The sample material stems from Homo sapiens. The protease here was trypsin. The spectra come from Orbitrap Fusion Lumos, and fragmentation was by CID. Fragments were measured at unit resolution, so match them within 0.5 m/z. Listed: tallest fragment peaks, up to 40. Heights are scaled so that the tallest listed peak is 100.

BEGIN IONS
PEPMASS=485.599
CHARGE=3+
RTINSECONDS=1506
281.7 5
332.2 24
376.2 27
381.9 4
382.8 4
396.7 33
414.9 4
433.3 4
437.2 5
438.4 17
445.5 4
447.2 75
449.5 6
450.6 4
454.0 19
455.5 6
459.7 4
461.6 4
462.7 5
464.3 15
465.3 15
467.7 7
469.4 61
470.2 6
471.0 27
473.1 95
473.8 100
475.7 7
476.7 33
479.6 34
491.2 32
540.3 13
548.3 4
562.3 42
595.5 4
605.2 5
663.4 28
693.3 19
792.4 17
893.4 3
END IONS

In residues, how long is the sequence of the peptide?
12 residues long.

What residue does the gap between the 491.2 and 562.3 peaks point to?
A difference of 71.1 is observed; it matches alanine (A), residue mass 71.0.

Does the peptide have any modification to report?
Affirmative: a TMT 6/10/11-plex tag on K12.

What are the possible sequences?
HVGDLGNVTADK[TMT6plex], 0.99

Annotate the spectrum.
473.8 b10-18^2+, 447.2 b9^2+, 562.3 y3, 479.6 p-18^3+, 396.7 b8^2+, 491.2 y2, 663.4 y4, 376.2 y1, 332.2 y4^2+, 693.3 b7, 792.4 b8, 438.4 b9-18^2+ or y6^2+, 540.3 b11^2+, 893.4 b9

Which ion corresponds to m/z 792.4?
What appears at m/z 792.4 is b8, namely the first 8 residues (HVGDLGNV), charge 1+.